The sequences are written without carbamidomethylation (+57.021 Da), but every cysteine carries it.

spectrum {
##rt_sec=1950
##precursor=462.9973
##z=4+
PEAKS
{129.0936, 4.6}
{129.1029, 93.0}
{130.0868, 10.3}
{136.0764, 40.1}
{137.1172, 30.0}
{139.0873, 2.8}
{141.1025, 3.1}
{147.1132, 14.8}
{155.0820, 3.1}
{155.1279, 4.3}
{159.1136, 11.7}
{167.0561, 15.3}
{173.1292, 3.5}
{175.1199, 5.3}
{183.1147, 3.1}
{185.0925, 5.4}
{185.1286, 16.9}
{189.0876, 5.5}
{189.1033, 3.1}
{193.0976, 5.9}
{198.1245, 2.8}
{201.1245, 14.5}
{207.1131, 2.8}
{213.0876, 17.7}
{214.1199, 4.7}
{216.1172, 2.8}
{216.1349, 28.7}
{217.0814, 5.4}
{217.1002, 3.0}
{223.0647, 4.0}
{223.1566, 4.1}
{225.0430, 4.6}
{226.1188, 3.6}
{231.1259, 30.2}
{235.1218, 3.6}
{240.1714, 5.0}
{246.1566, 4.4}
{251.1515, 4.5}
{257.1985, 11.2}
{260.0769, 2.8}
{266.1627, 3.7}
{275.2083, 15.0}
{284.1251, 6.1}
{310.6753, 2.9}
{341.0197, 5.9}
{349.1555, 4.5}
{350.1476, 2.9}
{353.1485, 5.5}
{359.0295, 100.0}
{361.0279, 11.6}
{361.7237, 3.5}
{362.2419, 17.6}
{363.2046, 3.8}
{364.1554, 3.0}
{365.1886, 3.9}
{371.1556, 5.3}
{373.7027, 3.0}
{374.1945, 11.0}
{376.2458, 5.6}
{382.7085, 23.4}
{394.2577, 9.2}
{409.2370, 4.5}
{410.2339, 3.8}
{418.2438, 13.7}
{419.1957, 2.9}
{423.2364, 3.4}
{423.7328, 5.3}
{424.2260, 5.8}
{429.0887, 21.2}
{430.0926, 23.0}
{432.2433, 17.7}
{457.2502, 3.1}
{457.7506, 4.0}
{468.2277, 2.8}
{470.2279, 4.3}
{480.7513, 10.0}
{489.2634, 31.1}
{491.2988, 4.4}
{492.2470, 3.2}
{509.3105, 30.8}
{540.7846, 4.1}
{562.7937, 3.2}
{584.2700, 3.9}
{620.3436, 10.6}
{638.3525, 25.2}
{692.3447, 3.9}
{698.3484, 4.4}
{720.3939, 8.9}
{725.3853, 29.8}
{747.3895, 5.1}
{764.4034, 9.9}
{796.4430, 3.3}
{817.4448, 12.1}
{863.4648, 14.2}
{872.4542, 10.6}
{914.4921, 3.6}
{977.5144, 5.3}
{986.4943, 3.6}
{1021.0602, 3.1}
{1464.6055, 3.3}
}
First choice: KKHPDASVNFSEFSKK
Certainty: 0.99
Chemical formula: C83H129N23O25
Error: +3.8 ppm
Share of listed intensity explained: 53%
Cleavages seen: 12 of 15
Protein match: High mobility group protein B1 (HMGB1, P09429)
Organism: Homo sapiens
Precursor neutral mass: 1847.960 Da
Order not fixed by the main ion series: D5-S7
Ion assignments: 129.1029 = b2²⁺, 130.0868 = y1-NH3, 147.1132 = y1, 185.0925 = int(PD-CO), 189.0876 = int(SE-CO), 198.1245 = int(SK-H2O), 213.0876 = int(PD), 214.1199 = int(VN), 216.1349 = int(SK), 217.0814 = int(SE), 235.1218 = int(HP), 240.1714 = b2-NH3, 246.1566 = b4²⁺, 257.1985 = b2, 266.1627 = int(KH), 275.2083 = y2, 284.1251 = int(PDA), 310.6753 = y5-H2O²⁺, 350.1476 = int(HPD), 362.2419 = y3, 363.2046 = int(FSK), 371.1556 = int(PDAS), 373.7027 = b7-H2O²⁺, 374.1945 = b7-NH3²⁺, 376.2458 = b3-H2O, 382.7085 = b7²⁺, 394.2577 = b3, 423.2364 = b8-H2O²⁺, 423.7328 = b8-NH3²⁺, 432.2433 = b8²⁺, 470.2279 = int(PDASV), 480.7513 = b9-NH3²⁺, 489.2634 = b9²⁺, 491.2988 = y4-H2O, 492.2470 = int(EFSK), 509.3105 = y4, 562.7937 = b10²⁺, 584.2700 = int(PDASVN), 620.3436 = y5-H2O, 638.3525 = y5, 725.3853 = y6, 747.3895 = b7-NH3, 764.4034 = b7, 863.4648 = b8, 872.4542 = y7, 977.5144 = b9, 986.4943 = y8

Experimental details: Sample species: Homo sapiens. Experimental condition: material: cultured colon cancer cells; method: Q Exactive LC-MS/MS. Digestion: trypsin. Tandem mass spectra were obtained by HCD.